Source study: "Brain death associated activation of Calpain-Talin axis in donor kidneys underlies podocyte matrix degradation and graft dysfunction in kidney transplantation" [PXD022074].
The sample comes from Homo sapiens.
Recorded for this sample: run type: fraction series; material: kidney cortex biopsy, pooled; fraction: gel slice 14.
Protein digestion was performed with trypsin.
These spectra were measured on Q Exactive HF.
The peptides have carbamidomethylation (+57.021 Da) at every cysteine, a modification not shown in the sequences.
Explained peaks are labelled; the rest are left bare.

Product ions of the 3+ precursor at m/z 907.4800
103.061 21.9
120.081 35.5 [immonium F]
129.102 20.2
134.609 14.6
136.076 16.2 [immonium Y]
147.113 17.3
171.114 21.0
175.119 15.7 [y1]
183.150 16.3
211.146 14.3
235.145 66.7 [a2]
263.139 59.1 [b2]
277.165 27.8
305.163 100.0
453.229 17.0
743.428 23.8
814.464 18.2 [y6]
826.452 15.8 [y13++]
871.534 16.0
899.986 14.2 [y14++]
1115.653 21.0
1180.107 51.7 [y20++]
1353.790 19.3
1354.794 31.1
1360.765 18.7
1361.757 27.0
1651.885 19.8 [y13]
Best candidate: VYVPTGFSAFPFELLHTPEKWVR
How sure: fairly high
PTMs: none; Formula: C133H190N30O32; Calculated monoisotopic mass: 2719.4162 Da; Precursor mass error: +0.7 ppm; Explained intensity: 42%; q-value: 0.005; Protein's organism: Homo sapiens; Order not fixed by the main ion series: V1-Y2, P4-A9, P11-T17, P18-V22